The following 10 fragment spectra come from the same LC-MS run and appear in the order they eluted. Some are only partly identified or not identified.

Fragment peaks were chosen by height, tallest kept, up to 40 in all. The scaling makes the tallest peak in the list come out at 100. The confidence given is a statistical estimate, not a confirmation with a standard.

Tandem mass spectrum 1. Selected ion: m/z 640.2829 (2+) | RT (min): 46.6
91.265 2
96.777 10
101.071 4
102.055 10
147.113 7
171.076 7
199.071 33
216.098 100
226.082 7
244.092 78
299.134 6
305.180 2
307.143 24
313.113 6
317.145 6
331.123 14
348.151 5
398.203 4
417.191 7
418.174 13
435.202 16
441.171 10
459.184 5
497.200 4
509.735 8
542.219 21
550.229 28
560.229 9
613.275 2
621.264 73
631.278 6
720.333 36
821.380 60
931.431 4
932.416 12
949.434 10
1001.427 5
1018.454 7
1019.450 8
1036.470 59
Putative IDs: {"(+57.02)-GESQTVADQC(+57.02)K": 0.60, "GE(+57.02)SQTVADQC(+57.02)K": 0.15}
Fragment assignments (first sequence): imm Q (101.071); imm E (102.055); y1 (147.113); a2 (216.098); b2-H2O (226.082); b2 (244.092); int. SQT-H2O (299.134); y2 (307.143); b3-H2O (313.113); int. SQT (317.145); b3 (331.123); y3-H2O (417.191); y3-NH3 (418.174); y3 (435.202); b4-H2O (441.171); b4 (459.184); y9-H2O^2+ (509.735); b5-H2O (542.219); y4 (550.229); b5 (560.229); y5 (621.264); prec-H2O^2+ (631.278); y6 (720.333); y7 (821.380); y8-H2O (931.431); y8-NH3 (932.416); y8 (949.434); y9-H2O (1018.454); y9-NH3 (1019.450); y9 (1036.470)

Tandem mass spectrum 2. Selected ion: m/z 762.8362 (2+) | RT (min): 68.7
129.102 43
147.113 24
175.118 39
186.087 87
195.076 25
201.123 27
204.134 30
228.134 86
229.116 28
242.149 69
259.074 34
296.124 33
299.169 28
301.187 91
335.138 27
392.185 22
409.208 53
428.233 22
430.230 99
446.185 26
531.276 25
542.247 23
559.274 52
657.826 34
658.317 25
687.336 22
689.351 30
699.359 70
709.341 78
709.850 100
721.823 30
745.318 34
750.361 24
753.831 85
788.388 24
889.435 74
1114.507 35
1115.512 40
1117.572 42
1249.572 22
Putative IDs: {"QM(+15.99)EGPNYSATPEGK": 0.90}
Precursor error: +1.1 ppm
Fragment assignments: y1-H2O (129.102); y1 (147.113); y2 (204.134); b2-NH3 (259.074); y4 (430.230); y5 (531.276); y7 (689.351); prec-H2O^2+ (753.831); y12 (1249.572)

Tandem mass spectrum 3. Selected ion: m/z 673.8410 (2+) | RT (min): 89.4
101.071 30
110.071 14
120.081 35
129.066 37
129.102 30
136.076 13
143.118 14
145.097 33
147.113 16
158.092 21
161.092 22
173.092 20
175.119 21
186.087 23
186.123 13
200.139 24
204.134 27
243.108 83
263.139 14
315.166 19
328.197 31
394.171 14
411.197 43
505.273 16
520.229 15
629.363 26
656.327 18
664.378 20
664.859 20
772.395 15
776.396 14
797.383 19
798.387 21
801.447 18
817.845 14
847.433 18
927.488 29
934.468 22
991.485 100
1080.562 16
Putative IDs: {"GANIGSAM(+15.99)GPTGLGK": 0.99}
Precursor error: +1.1 ppm
Fragment assignments: a2 (101.071); b2 (129.066); y1-H2O (129.102); y1 (147.113); y2-H2O (186.123); y2 (204.134); b3 (243.108); y7 (629.363); y8 (776.396); y9 (847.433); y11-CH4SO (927.488); y10 (934.468); y11 (991.485)

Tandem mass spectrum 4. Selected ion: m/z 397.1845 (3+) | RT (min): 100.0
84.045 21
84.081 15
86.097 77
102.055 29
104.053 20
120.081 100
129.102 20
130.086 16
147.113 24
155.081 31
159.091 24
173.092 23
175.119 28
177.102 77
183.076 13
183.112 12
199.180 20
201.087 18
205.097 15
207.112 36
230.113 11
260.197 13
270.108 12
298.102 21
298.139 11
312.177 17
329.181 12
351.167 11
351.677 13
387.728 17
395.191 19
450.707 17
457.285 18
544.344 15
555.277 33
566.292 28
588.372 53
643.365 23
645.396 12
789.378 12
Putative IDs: {"EAAESFGWHR": 0.99}
Precursor error: +0.4 ppm
Fragment assignments: imm E-H2O (84.045); a1 (102.055); imm F (120.081); imm W (159.091); a2 (173.092); y1 (175.119); b2-H2O (183.076); b2 (201.087); y2 (312.177); y5^2+ (351.677); y6^2+ (395.191); y7-H2O^2+ (450.707); y4 (555.277); y6 (789.378)

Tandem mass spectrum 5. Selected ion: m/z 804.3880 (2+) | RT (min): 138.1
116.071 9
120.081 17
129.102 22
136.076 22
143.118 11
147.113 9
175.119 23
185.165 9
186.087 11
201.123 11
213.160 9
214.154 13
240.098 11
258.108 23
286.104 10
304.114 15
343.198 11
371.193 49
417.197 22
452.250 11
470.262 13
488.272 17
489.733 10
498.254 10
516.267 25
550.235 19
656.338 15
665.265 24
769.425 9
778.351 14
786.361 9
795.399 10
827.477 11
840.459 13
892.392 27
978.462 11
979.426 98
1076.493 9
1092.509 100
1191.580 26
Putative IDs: {"TSS(+27.99)LVISNLDNTC(+57.02)R": 0.30, "TS(+27.99)SLVISNLDNTC(+57.02)R": 0.30, "T(+27.99)SSLVISNLDNTC(+57.02)R": 0.15, "(+27.99)-TSSLVISNLDNTC(+57.02)R": 0.05}
Fragment assignments (first sequence): y1 (175.119); int. LV-CO (185.165); int. IS (201.123); int. LV (213.160); b3-H2O (286.104); b3 (304.114); b4 (417.197); a5 (488.272); b5-H2O (498.254); b5 (516.267); y4 (550.235); y5 (665.265); y6 (778.351); y7 (892.392); y8 (979.426); y9 (1092.509); y10 (1191.580)

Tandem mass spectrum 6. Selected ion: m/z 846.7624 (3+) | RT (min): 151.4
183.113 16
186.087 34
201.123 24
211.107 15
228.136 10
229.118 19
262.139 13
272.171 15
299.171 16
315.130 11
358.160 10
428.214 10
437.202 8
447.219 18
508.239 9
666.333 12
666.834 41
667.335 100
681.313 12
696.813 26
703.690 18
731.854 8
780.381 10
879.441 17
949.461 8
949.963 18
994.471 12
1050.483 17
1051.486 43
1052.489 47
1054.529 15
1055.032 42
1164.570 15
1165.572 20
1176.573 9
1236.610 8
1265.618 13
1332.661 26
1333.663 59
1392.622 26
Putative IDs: {"IAGGEPISVQQGEINLSGHAIEC(+57.02)R picked at isotope +3": 0.60}
Fragment assignments: b4 (299.171); b5 (428.214); y17^2+ (949.461); y17^2+ isotope (949.963); y19^2+ (1054.529); y19^2+ isotope (1055.032)

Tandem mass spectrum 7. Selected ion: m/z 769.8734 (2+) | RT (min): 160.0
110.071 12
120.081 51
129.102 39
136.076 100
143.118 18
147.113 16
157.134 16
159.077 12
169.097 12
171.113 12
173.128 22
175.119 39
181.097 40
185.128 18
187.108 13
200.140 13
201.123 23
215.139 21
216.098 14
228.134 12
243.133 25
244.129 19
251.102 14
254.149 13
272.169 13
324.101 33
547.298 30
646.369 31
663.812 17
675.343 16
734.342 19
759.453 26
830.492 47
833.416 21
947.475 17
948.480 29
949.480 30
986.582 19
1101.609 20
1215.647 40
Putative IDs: {"YC(+57.02)NN(+0.98)GVALVFRPAG": 0.98}
Precursor error: -1.6 ppm
Fragment assignments: imm F (120.081); imm Y (136.076); int. VA-CO (143.118); int. AL-CO (157.134); int. PA (169.097); int. VA (171.113); int. AL (185.128); int. GVA (228.134); y3 (244.129); b2 (324.101); y5 (547.298); y6 (646.369); y7 (759.453); y8 (830.492); y10 (986.582); y11 (1101.609); y12 (1215.647)

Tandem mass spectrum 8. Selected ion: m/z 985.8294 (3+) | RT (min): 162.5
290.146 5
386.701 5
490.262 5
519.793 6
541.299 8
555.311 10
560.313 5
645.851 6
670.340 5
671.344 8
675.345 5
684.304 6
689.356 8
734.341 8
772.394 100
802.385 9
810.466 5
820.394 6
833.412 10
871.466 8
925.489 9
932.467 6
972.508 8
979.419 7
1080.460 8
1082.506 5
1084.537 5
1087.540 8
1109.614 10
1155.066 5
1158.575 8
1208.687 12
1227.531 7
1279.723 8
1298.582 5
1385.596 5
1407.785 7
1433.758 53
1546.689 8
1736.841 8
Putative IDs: {"MRPGAVVVDLAVAQGGNC(+57.02)ADTVPGQTVDR picked at isotope +2": 0.99}
Fragment assignments: y2 (290.146); y7^2+ (386.701); y4 (490.262); b10^2+ (519.793); b11^2+ (555.311); y6 (675.345); y7 (772.394); b8 (810.466); y8 (871.466); b9 (925.489); y9 (972.508); y10 (1087.540); b11 (1109.614); y11 (1158.575); b12 (1208.687); b13 (1279.723); b14 (1407.785); y15 (1546.689)

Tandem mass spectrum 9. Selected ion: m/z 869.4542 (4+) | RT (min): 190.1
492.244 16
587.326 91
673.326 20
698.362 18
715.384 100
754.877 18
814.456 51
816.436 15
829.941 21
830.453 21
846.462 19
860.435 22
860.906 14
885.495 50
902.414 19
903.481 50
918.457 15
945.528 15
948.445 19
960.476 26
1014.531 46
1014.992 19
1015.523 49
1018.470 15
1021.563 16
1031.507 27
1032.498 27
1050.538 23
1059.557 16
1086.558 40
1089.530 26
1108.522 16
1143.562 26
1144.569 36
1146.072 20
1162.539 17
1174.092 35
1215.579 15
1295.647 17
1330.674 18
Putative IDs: {"MKSVVTTVVTAADAAGRFPSQNDLEAVQGNIQR picked at isotope +1": 0.90}
Fragment assignments: y5 (587.326); y6-NH3 (698.362); y6 (715.384); y7 (814.456); b17^2+ (829.941); b8 (846.462); y8 (885.495); b18^2+ (903.481); b9 (945.528); y9 (1014.531); y19^2+ (1050.538); b21^2+ (1059.557); y21^2+ (1143.562); b23^2+ (1174.092); b26^2+ (1330.674)

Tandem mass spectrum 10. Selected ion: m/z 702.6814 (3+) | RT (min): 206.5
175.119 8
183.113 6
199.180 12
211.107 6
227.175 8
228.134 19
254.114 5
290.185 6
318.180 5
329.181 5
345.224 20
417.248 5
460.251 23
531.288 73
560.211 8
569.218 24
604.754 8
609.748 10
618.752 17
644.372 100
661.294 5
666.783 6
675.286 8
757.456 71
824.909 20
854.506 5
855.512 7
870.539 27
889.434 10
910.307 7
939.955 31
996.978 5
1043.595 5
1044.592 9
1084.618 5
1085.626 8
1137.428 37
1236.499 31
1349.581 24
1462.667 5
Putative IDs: {"LNTEGDDSPADVLILADVAR with a sodium ion in place of a proton (+21.982 Da) (unlocalised)": 0.90}
Fragment assignments: y1 (175.119); int. LI-CO (199.180); b2-NH3 (211.107); int. LI (227.175); b2 (228.134); b3 (329.181); y3 (345.224); y4 (460.251); y5 (531.288); y6 (644.372); y7 (757.456); y16^2+ (824.909); y8 (870.539); y17^2+ (889.434); y18^2+ (939.955); y19^2+ (996.978); b11 (1137.428); b12 (1236.499); b13 (1349.581); b14 (1462.667)

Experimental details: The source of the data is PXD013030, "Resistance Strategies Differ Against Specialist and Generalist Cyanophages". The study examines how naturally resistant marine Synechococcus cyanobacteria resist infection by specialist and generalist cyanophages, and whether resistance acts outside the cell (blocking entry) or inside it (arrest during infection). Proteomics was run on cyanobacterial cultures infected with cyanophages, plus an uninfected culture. Experimental condition: organism: Synechococcus; treatment: cyanophage infection. Cleaved with trypsin. Spectra were recorded on Q Exactive using HCD fragmentation.